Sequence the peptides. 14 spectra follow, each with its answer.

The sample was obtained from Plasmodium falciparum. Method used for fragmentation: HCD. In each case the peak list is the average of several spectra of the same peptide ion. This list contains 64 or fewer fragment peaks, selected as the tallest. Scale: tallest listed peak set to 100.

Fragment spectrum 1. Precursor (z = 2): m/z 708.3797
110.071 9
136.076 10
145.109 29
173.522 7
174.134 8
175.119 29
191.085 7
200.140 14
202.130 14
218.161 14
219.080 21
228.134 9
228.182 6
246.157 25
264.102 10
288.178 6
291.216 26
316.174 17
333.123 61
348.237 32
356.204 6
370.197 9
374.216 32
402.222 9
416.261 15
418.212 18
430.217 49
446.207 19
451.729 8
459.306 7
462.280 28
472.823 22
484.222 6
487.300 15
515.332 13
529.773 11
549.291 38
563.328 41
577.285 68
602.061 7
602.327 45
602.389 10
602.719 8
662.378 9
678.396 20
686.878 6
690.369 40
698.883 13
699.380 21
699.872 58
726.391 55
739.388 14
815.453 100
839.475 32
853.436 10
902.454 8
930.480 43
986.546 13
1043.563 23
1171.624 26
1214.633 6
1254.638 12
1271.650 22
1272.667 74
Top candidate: [+144.1021]-GNNFLYTNGK[+144.1021]
Reliability: 99%
Not ruled out: none close
Formula: C58[13C]6H98N16[15N]2O18; Calculated monoisotopic mass: 1414.7448 Da; Intensity explained: 43%
Peak identities: [(577.285, "b4"), (699.872, "p-NH3(2+)"), (726.391, "y5"), (430.217, "b3"), (563.328, "y4"), (690.369, "b5"), (549.291, "a4"), (839.475, "y6"), (348.237, "y2"), (145.109, "cleaved tag"), (462.280, "y3"), (291.216, "y1"), (699.380, "p-H2O(2+)"), (316.174, "b2"), (202.130, "b1"), (986.546, "y7"), (136.076, "imm Y"), (853.436, "b6"), (402.222, "a3"), (662.378, "a5"), (174.134, "a1"), (288.178, "a2"), (1214.633, "y9")]

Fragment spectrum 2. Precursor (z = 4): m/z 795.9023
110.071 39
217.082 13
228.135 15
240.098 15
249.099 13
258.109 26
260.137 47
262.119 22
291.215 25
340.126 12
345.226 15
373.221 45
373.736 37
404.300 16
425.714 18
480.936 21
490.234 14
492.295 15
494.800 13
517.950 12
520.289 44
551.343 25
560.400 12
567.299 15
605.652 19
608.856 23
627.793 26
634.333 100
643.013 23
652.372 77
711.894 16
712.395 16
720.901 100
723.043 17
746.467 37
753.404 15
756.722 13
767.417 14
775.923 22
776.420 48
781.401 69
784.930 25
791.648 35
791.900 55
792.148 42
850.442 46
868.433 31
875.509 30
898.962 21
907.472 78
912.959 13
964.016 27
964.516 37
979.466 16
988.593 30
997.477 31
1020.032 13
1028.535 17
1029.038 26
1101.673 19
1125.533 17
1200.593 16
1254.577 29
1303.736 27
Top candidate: [+144.1021]-DIFNFSEQEINMQHSDILEGERLK[+144.1021]
Reliability: 99%
Not ruled out: none close
Formula: C133[13C]6H218N36[15N]2O45S; Calculated monoisotopic mass: 3179.5801 Da; Intensity explained: 88%
Peak identities: [(634.333, "b4"), (720.901, "y11(2+)"), (907.472, "y14(2+)"), (652.372, "y10(2+)"), (781.401, "b5"), (791.900, "p-NH3(4+) iso1"), (776.420, "y12-NH3(2+)"), (260.137, "b1"), (373.221, "b2"), (520.289, "b3"), (792.148, "p-NH3(4+) iso2"), (110.071, "imm H"), (964.516, "y15(2+) iso1"), (373.736, "y5(2+)"), (746.467, "y5"), (791.648, "p-NH3(4+)"), (997.477, "b7"), (868.433, "b6"), (988.593, "y7"), (875.509, "y6"), (1254.577, "b9"), (964.016, "y15(2+)"), (1303.736, "y10"), (1029.038, "y16(2+) iso1"), (258.109, "int(EQ)"), (784.930, "y12(2+)"), (291.215, "y1"), (551.343, "y8(2+)"), (608.856, "y9(2+)"), (643.013, "y15(3+)"), (775.923, "y12-H2O(2+)"), (262.119, "int(FN)"), (898.962, "y14-NH3(2+)"), (480.936, "y11(3+)"), (1101.673, "y8"), (1028.535, "y16(2+)"), (1125.533, "b8"), (712.395, "y11-H2O(2+) iso1"), (404.300, "y2"), (711.894, "y11-H2O(2+)"), (979.466, "b7-H2O"), (1200.593, "y19(2+)"), (753.404, "a5"), (492.295, "a3"), (345.226, "y4(2+)"), (567.299, "y13(3+)"), (228.135, "int(IN)"), (240.098, "int(EQ-H2O)"), (494.800, "y7(2+)"), (217.082, "int(SE)"), (340.126, "int(HSD)"), (560.400, "y3")]

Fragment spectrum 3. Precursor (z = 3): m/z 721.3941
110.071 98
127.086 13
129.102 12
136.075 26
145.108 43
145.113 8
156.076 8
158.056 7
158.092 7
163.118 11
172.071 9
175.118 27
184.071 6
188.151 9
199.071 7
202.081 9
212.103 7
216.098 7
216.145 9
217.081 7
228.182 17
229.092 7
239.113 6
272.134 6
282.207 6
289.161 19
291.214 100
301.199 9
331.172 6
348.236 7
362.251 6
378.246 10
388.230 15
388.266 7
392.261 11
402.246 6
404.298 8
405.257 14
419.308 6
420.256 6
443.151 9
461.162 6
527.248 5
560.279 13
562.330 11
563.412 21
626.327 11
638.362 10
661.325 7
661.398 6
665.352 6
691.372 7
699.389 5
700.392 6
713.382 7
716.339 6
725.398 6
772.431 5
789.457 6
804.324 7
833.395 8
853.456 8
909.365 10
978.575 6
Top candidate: [+144.1021]-FNGGANAGHTISVNDK[+144.1021]K[+144.1021]
Reliability: 90%
Not ruled out: none close
Formula: C85[13C]9H152N27[15N]3O28; Calculated monoisotopic mass: 2161.1605 Da; Intensity explained: 39%; Protein match: Adenylosuccinate synthetase (Adss, Q8IDF6); Species: Plasmodium falciparum
Peak identities: [(291.214, "y1"), (110.071, "imm H"), (145.108, "cleaved tag"), (563.412, "y2"), (388.230, "y4-NH3(2+)"), (833.395, "b8"), (229.092, "int(NGG)"), (282.207, "y2(2+)"), (978.575, "y6"), (527.248, "b10-H2O(2+)")]

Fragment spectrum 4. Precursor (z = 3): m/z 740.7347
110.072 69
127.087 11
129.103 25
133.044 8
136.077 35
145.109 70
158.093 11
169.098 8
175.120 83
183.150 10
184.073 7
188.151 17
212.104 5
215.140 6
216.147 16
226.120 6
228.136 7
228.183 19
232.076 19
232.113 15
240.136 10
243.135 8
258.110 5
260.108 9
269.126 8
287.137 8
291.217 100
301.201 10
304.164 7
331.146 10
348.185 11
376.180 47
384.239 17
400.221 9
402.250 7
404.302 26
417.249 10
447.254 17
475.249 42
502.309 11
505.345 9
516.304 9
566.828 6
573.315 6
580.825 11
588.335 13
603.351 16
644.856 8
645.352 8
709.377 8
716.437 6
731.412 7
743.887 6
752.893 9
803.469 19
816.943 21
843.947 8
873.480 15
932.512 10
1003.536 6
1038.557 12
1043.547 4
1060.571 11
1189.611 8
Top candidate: [+144.1021]-AC[+57.0215]VIGNK[+144.1021]EQESISVLER
Reliability: 99%
Not ruled out: none close
Formula: C88[13C]6H162N26[15N]2O31S; Calculated monoisotopic mass: 2219.1824 Da; Intensity explained: 59%
Peak identities: [(175.120, "y1"), (145.109, "cleaved tag"), (376.180, "b2"), (475.249, "b3"), (816.943, "y13(2+)"), (803.469, "y7"), (188.151, "a1"), (447.254, "a3"), (384.239, "int(K[+144.1021]E-H2O)"), (216.147, "b1"), (603.351, "y5"), (232.113, "int(C[+57.0215]V-CO)"), (873.480, "y14(2+)"), (588.335, "b4"), (1060.571, "y9"), (158.093, "y1-NH3"), (580.825, "b8(2+)"), (348.185, "a2"), (417.249, "y3"), (932.512, "y8"), (260.108, "int(C[+57.0215]V)"), (752.893, "b11(2+)"), (400.221, "y3-NH3"), (645.352, "b5"), (287.137, "y2-NH3"), (709.377, "b10(2+)"), (133.044, "imm C(cam)"), (1189.611, "y10"), (644.856, "b9(2+)"), (843.947, "b13-H2O(2+)"), (243.135, "int(LE)"), (731.412, "y11(2+)"), (304.164, "y2"), (402.250, "int(K[+144.1021]E)"), (215.140, "int(LE-CO)"), (573.315, "int(GNK[+144.1021]E)"), (716.437, "y6"), (743.887, "b11-H2O(2+)"), (258.110, "int(EQ)"), (1043.547, "y9-NH3")]

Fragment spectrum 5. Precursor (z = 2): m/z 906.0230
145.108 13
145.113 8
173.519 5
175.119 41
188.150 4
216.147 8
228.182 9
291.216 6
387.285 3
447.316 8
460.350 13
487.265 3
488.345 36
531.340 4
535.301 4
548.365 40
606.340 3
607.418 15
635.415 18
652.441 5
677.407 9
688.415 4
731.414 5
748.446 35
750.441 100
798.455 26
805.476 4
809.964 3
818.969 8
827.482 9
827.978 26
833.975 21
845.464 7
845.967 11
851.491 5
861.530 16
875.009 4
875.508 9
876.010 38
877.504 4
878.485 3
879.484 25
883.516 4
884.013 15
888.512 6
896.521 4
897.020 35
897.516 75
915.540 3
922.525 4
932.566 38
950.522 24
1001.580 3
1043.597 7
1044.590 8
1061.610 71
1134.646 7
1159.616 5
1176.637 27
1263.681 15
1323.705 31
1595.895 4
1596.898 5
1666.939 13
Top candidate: [+144.1021]-AK[+144.1021]FDEAIAETK[+144.1021]R
Reliability: 99%
Not ruled out: none close
Formula: C72[13C]9H135N20[15N]3O23; Calculated monoisotopic mass: 1810.0314 Da; Intensity explained: 78%
Peak identities: [(750.441, "b4"), (897.516, "p-NH3(2+)"), (1061.610, "y8"), (175.119, "y1"), (548.365, "y3"), (932.566, "y7"), (488.345, "b2"), (897.020, "p-H2O(2+)"), (748.446, "y5"), (1323.705, "y10"), (1176.637, "y9"), (798.455, "y11(2+)"), (879.484, "b5"), (950.522, "b6"), (635.415, "b3"), (861.530, "y6"), (607.418, "a3"), (1263.681, "b9"), (145.108, "cleaved tag"), (460.350, "a2"), (677.407, "y4"), (818.969, "b11(2+)"), (447.316, "y2"), (216.147, "b1"), (1044.590, "y8-NH3"), (1134.646, "b8"), (1043.597, "y8-H2O"), (851.491, "a5"), (1159.616, "y9-NH3"), (1596.898, "y11 iso1"), (731.414, "y5-NH3"), (535.301, "int(K[+144.1021]FD)"), (188.150, "a1"), (922.525, "a6"), (531.340, "y3-NH3"), (1595.895, "y11"), (915.540, "y7-NH3"), (809.964, "b11-H2O(2+)")]

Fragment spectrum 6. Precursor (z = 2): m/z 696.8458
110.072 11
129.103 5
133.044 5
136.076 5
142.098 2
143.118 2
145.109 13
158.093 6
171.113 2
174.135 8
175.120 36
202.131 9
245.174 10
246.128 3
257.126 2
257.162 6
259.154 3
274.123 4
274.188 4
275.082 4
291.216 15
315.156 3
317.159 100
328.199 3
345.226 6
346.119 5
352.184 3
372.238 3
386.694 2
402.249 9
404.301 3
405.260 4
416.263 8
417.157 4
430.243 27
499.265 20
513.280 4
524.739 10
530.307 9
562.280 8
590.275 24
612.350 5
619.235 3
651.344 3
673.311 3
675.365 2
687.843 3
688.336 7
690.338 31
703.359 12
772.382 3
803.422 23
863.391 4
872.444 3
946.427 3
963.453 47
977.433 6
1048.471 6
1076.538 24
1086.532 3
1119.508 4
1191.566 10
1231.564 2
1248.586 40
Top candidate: [+144.1021]-GDIC[+57.0215]IC[+57.0215]NAAVR
Reliability: 99%
Not ruled out: none close
Formula: C53[13C]3H97N18[15N]O18S2; Calculated monoisotopic mass: 1391.6771 Da; Intensity explained: 76%; Protein match: Purine nucleoside phosphorylase (PNP, Q8I3X4); Species: Plasmodium falciparum
Peak identities: [(317.159, "b2"), (963.453, "y8"), (175.120, "y1"), (690.338, "y6"), (430.243, "b3"), (590.275, "b4"), (1076.538, "y9"), (803.422, "y7"), (145.109, "cleaved tag"), (703.359, "b5"), (1191.566, "y10"), (202.131, "b1"), (530.307, "y5"), (402.249, "a3"), (174.135, "a1"), (562.280, "a4"), (416.263, "y4"), (688.336, "p-NH3(2+)"), (1048.471, "b8"), (977.433, "b7"), (345.226, "y3"), (158.093, "y1-NH3"), (257.162, "y2-NH3"), (346.119, "int(C[+57.0215]NA)"), (133.044, "imm C(cam)"), (275.082, "int(C[+57.0215]N)"), (274.188, "y2"), (417.157, "int(C[+57.0215]NAA)"), (1119.508, "b9"), (863.391, "b6"), (513.280, "y5-NH3"), (274.123, "int(IC[+57.0215])"), (687.843, "p-H2O(2+)"), (246.128, "int(IC[+57.0215]-CO)"), (328.199, "y3-NH3"), (673.311, "y6-NH3"), (946.427, "y8-NH3"), (675.365, "a5"), (257.126, "int(NAA)"), (143.118, "int(AV-CO)"), (171.113, "int(AV)")]

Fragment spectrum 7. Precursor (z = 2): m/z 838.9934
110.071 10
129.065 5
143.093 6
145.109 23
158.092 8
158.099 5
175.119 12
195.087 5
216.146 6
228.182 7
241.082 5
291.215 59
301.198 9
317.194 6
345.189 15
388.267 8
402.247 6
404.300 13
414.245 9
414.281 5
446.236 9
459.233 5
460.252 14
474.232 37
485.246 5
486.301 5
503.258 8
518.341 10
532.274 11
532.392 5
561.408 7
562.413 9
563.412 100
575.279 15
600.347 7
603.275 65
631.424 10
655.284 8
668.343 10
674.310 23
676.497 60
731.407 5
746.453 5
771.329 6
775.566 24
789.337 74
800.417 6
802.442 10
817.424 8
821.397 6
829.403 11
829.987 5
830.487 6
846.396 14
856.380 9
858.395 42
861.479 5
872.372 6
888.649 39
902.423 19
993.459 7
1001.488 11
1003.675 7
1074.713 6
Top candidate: [+144.1021]-AEEEADLVIK[+144.1021]K[+144.1021]
Reliability: 99%
Not ruled out: none close
Formula: C66[13C]9H129N16[15N]3O23; Calculated monoisotopic mass: 1675.9722 Da; Intensity explained: 63%
Peak identities: [(563.412, "y2"), (789.337, "b6"), (603.275, "b4"), (676.497, "y3"), (291.215, "y1"), (888.649, "y5"), (474.232, "b3"), (775.566, "y4"), (674.310, "b5"), (145.109, "cleaved tag"), (902.423, "b7"), (575.279, "a4"), (345.189, "b2"), (1001.488, "b8"), (446.236, "a3"), (1003.675, "y6"), (216.146, "b1"), (317.194, "a2"), (830.487, "p-NH3(2+)"), (771.329, "b6-H2O"), (1074.713, "y7"), (829.987, "p-H2O(2+)")]

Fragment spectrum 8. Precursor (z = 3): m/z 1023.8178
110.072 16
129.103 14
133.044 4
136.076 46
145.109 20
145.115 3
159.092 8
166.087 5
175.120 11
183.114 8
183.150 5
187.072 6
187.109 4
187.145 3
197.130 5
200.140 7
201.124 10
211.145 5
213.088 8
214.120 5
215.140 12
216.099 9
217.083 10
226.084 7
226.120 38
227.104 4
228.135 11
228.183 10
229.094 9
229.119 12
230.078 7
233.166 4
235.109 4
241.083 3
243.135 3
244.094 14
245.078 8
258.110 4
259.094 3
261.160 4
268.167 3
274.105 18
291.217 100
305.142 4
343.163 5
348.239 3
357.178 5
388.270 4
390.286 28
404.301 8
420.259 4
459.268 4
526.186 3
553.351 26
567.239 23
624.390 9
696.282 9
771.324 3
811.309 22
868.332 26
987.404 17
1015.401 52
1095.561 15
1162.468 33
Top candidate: [+144.1021]-C[+57.0215]FDEDGFFLTGDVVEVNENNAYVK[+144.1021]
Reliability: 99%
Not ruled out: none close
Formula: C131[13C]6H201N31[15N]2O45S; Calculated monoisotopic mass: 3068.4317 Da; Intensity explained: 72%
Peak identities: [(291.217, "y1"), (1015.401, "b7"), (136.076, "imm Y"), (1162.468, "b8"), (390.286, "y2"), (553.351, "y3"), (868.332, "b6"), (567.239, "b3"), (811.309, "b5"), (145.109, "cleaved tag"), (274.105, "int(TGD)"), (987.404, "a7"), (1095.561, "y8"), (244.094, "int(NE)"), (229.119, "int(VE)"), (215.140, "int(LT)"), (217.083, "int(DE-CO)"), (201.124, "int(VE-CO)"), (216.099, "int(NE-CO)"), (696.282, "b4"), (624.390, "y4"), (229.094, "int(NN)"), (245.078, "int(DE)"), (226.084, "int(NE-H2O)"), (197.130, "int(LT-H2O)"), (214.120, "int(VN)"), (343.163, "int(EVN)"), (305.142, "b1"), (133.044, "imm C(cam)"), (233.166, "int(FL-CO)"), (261.160, "int(FL)"), (235.109, "int(AY)"), (187.145, "int(LT-CO)")]

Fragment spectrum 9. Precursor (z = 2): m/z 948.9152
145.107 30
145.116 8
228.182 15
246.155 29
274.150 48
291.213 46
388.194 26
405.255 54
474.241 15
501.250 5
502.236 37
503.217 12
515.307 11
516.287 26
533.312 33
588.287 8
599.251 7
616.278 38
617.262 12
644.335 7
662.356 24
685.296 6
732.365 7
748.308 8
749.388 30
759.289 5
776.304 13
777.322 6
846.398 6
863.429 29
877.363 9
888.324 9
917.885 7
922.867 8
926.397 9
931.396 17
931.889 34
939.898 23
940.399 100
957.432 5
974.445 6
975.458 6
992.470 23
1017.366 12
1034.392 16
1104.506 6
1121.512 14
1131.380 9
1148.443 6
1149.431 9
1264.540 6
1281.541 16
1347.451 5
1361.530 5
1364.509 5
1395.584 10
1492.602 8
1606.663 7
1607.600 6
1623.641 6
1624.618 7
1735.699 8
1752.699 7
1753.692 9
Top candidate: [+144.1021]-ENNNC[+57.0215]EENSEQNK[+144.1021]
Reliability: 99%
Not ruled out: none close
Formula: C67[13C]6H117N23[15N]2O32S; Calculated monoisotopic mass: 1895.8159 Da; Intensity explained: 75%
Peak identities: [(940.399, "p-NH3(2+)"), (405.255, "y2"), (274.150, "b1"), (291.213, "y1"), (616.278, "b4"), (502.236, "b3"), (533.312, "y3"), (145.107, "cleaved tag"), (749.388, "y5"), (246.155, "a1"), (863.429, "y6"), (388.194, "b2"), (516.287, "y3-NH3"), (662.356, "y4"), (939.898, "p-H2O(2+)"), (992.470, "y7"), (1034.392, "b7"), (1281.541, "y9"), (474.241, "a3"), (1121.512, "y8"), (776.304, "b5"), (1017.366, "b7-NH3"), (515.307, "y3-H2O"), (1395.584, "y10"), (888.324, "b6-NH3"), (588.287, "a4"), (748.308, "a5"), (732.365, "y5-NH3"), (599.251, "b4-NH3"), (644.335, "y4-H2O"), (846.398, "y6-NH3"), (1148.443, "b8"), (759.289, "b5-NH3"), (1364.509, "b10")]

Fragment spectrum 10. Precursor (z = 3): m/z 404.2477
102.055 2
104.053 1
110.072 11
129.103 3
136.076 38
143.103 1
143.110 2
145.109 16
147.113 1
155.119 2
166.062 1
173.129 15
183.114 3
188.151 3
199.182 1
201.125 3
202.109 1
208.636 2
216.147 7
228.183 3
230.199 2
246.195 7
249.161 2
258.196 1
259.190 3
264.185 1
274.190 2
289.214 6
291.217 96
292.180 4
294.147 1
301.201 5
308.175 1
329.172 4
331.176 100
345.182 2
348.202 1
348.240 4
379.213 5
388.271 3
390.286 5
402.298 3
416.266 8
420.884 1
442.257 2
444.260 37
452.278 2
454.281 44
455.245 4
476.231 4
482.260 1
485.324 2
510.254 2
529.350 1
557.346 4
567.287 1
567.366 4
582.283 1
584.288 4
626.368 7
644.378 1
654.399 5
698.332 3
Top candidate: [+144.1021]-ADIISLYK[+144.1021]
Reliability: 99%
Not ruled out: none close
Formula: C51[13C]6H95N11[15N]2O15; Calculated monoisotopic mass: 1209.7213 Da; Intensity explained: 77%
Peak identities: [(331.176, "b2"), (291.217, "y1"), (454.281, "y2"), (136.076, "imm Y"), (444.260, "b3"), (145.109, "cleaved tag"), (173.129, "int(IS-CO)"), (416.266, "a3"), (216.147, "b1"), (626.368, "b5-H2O"), (654.399, "y4"), (557.346, "b4"), (567.366, "y3"), (188.151, "a1"), (183.114, "int(IS-H2O)"), (201.125, "int(IS)"), (274.190, "y1-NH3"), (644.378, "b5"), (529.350, "a4")]

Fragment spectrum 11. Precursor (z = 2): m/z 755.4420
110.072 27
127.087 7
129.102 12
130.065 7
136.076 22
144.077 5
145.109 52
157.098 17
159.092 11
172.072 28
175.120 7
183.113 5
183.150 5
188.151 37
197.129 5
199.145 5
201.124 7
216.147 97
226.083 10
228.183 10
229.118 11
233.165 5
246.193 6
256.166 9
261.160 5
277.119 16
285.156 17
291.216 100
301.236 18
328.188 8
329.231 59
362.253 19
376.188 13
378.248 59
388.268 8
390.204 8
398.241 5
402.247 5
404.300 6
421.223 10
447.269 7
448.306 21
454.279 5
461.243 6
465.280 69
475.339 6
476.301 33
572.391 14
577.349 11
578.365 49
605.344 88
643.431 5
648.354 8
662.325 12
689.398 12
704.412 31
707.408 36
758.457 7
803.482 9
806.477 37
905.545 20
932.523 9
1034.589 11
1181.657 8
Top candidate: [+144.1021]-AIFEVVELSSK[+144.1021]
Reliability: 99%
Not ruled out: none close
Formula: C64[13C]6H116N14[15N]2O20; Calculated monoisotopic mass: 1508.8694 Da; Intensity explained: 75%
Peak identities: [(291.216, "y1"), (216.147, "b1"), (605.344, "b4"), (465.280, "y3"), (329.231, "b2"), (378.248, "y2"), (145.109, "cleaved tag"), (578.365, "y4"), (188.151, "a1"), (806.477, "y6"), (707.408, "y5"), (476.301, "b3"), (704.412, "b5"), (448.306, "a3"), (905.545, "y7"), (301.236, "a2"), (277.119, "int(FE)"), (376.188, "int(FEV)"), (689.398, "y5-H2O"), (577.349, "a4"), (229.118, "int(EV)"), (1034.589, "y8"), (803.482, "b6"), (932.523, "b7"), (1181.657, "y9"), (328.188, "int(EVV)"), (390.204, "int(IFE)"), (201.124, "int(LS)"), (447.269, "y3-H2O"), (199.145, "int(VV)"), (261.160, "int(IF)"), (233.165, "int(IF-CO)"), (183.113, "int(LS-H2O)")]

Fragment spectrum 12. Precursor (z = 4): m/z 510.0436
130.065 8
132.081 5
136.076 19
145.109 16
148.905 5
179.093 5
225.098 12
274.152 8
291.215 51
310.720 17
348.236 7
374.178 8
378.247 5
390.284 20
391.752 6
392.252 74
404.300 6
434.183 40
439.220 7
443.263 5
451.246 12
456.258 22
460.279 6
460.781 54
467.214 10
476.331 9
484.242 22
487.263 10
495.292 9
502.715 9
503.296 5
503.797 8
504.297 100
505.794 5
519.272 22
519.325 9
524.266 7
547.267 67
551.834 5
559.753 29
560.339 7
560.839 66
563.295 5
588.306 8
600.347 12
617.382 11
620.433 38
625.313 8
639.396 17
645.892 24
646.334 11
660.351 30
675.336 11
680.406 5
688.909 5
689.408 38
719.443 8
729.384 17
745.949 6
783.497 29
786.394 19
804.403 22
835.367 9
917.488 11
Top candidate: [+144.1021]-EC[+57.0215]ILSGLLSHYGK[+144.1021]K[+144.1021]
Reliability: 99%
Not ruled out: none close
Formula: C83[13C]9H153N22[15N]3O24S; Calculated monoisotopic mass: 2036.1454 Da; Intensity explained: 68%
Peak identities: [(504.297, "y6(2+)"), (392.252, "y4(2+)"), (547.267, "b3"), (560.839, "y7(2+)"), (460.781, "y5(2+)"), (291.215, "y1"), (434.183, "b2"), (620.433, "y3"), (689.408, "y10(2+)"), (660.351, "b4"), (783.497, "y4"), (645.892, "y9(2+)"), (519.272, "a3"), (804.403, "b6"), (136.076, "imm Y"), (786.394, "b6-H2O"), (310.720, "y3(2+)"), (145.109, "cleaved tag"), (225.098, "int(SH)"), (917.488, "b7"), (617.382, "y8(2+)"), (495.292, "y6-H2O(2+)"), (274.152, "b1"), (745.949, "y11(2+)"), (551.834, "y7-H2O(2+)"), (680.406, "y10-H2O(2+)")]

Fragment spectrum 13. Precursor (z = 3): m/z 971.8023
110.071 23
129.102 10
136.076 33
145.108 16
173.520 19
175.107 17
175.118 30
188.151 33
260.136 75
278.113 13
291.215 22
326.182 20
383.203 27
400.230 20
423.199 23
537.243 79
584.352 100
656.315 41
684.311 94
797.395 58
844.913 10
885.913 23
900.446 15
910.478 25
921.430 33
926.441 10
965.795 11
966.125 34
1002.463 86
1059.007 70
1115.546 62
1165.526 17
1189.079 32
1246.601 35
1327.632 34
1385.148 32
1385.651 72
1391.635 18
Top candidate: [+144.1021]-DYNFLIYAGSRENYYNSDIAGPAR
Reliability: 90%
Not ruled out: none close
Formula: C128[13C]3H189N34[15N]O41; Calculated monoisotopic mass: 2912.3851 Da; Intensity explained: 74%
Peak identities: [(584.352, "y6"), (684.311, "b4"), (1002.463, "y18(2+)"), (537.243, "b3"), (260.136, "b1"), (1059.007, "y19(2+)"), (1115.546, "y20(2+)"), (797.395, "b5"), (656.315, "a4"), (966.125, "p-NH3(3+)"), (1327.632, "y23(2+)"), (136.076, "imm Y"), (1189.079, "y21(2+)"), (175.118, "y1"), (383.203, "y4-NH3"), (910.478, "b6"), (423.199, "b2"), (400.230, "y4"), (326.182, "y3-NH3"), (1165.526, "b18(2+)"), (145.108, "cleaved tag"), (900.446, "y9"), (278.113, "int(YN)"), (965.795, "p-H2O(3+)")]

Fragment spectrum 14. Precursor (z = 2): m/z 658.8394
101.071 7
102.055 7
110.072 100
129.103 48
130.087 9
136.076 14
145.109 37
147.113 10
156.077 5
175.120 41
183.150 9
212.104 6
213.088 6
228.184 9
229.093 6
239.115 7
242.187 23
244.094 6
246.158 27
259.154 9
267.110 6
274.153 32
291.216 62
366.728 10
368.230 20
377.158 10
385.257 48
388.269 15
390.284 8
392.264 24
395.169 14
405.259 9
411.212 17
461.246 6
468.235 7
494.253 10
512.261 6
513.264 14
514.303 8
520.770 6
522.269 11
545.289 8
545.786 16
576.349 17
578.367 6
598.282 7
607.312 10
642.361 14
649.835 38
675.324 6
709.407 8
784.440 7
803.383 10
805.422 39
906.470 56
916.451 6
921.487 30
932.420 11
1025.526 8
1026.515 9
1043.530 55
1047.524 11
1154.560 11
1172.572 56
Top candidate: [+144.1021]-EHTYQEPLR
Reliability: 99%
Not ruled out: none close
Formula: C55[13C]3H89N16[15N]O18; Calculated monoisotopic mass: 1315.6642 Da; Intensity explained: 56%
Peak identities: [(110.072, "imm H"), (906.470, "y7"), (1043.530, "y8"), (385.257, "y3"), (175.120, "y1"), (805.422, "y6"), (649.835, "p-H2O(2+)"), (145.109, "cleaved tag"), (274.153, "b1"), (246.158, "a1"), (368.230, "y3-NH3"), (411.212, "b2"), (136.076, "imm Y"), (513.264, "y8-H2O(2+)"), (642.361, "y5"), (932.420, "b6"), (522.269, "y8(2+)"), (803.383, "b5"), (494.253, "b3-H2O"), (1026.515, "y8-H2O iso1"), (514.303, "y4"), (1025.526, "y8-H2O"), (101.071, "imm Q"), (102.055, "imm E"), (239.115, "int(HT)"), (675.324, "b4"), (512.261, "b3")]